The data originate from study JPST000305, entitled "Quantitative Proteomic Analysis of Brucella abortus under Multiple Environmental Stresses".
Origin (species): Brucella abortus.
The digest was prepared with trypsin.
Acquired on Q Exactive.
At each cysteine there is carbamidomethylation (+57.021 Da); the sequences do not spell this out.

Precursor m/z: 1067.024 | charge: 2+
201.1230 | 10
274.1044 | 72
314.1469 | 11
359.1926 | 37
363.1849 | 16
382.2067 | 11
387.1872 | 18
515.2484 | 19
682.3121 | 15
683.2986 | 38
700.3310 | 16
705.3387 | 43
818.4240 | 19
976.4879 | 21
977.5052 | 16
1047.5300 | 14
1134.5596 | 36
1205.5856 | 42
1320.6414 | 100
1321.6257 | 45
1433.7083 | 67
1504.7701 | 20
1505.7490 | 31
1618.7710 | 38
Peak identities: internal-VT at 201.1230 | b3 at 274.1044 | internal-QNA at 314.1469 | a4 at 359.1926 | y3 at 363.1849 | b4 at 387.1872 | b5 at 515.2484 | b7-H2O at 682.3121 | b7-NH3 at 683.2986 | b7 at 700.3310 | y6 at 705.3387 | y7 at 818.4240 | y9 at 976.4879 | y10 at 1047.5300 | y11 at 1134.5596 | y12 at 1205.5856 | y13 at 1320.6414 | y14 at 1433.7083 | y15 at 1504.7701 | y16 at 1618.7710
Assignment: TGDIQNAIDASASALNEVTDK (99%)
Modifications: none; Chemical formula: C87H145N25O37; Monoisotopic mass: 2132.0233 Da; Organism: Brucella abortus; Measured neutral mass: 2132.033 Da